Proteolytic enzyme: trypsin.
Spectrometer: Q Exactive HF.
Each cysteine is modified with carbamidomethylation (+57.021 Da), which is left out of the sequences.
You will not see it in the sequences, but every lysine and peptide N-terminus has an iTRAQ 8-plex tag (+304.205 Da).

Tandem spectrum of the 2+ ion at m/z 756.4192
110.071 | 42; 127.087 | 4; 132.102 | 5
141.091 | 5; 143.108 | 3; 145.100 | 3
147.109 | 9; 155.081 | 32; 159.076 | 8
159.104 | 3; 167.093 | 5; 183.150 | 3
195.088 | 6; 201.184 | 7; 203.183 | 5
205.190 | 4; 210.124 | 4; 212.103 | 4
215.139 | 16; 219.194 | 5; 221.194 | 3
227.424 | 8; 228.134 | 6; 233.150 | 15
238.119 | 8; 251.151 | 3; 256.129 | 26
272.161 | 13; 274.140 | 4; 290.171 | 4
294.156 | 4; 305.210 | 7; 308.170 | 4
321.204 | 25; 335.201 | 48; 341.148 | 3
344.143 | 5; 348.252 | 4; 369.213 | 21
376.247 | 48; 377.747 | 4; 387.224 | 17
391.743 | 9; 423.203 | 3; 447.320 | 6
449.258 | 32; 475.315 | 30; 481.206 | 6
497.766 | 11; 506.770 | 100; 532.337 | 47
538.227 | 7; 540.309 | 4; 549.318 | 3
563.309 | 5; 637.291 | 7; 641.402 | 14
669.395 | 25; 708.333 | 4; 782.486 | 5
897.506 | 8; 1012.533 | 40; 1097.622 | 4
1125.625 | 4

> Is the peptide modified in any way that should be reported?
Negative.

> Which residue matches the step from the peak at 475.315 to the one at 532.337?
The match is glycine (G): gap 57.022, residue mass 57.021.

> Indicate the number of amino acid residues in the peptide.
Residues: 12.

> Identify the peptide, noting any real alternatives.
#1 AVGHLDDLPGTL (high)

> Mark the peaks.
imm(H) 110.071 | int PG-CO 127.087 | y1 132.102 | int PG 155.081 | int GT 159.076 | int GH-CO 167.093 | int GH 195.088 | y2-H2O 215.139 | y2 233.150 | int PGT-H2O 238.119 | int HL 251.151 | int PGT 256.129 | y3-H2O 272.161 | y3 290.171 | int VGH 294.156 | whole tag 305.210 | int GHL 308.170 | int LDD 344.143 | a1 348.252 | y4-H2O 369.213 | b1 376.247 | y4 387.224 | a2 447.320 | b6^2 449.258 | b2 475.315 | int HLDD 481.206 | b7-H2O^2 497.766 | b7^2 506.770 | b3 532.337 | b8^2 563.309 | a4 641.402 | b4 669.395 | b5 782.486 | b6 897.506 | b7 1012.533 | a8 1097.622 | b8 1125.625

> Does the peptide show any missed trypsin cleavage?
Count: 0.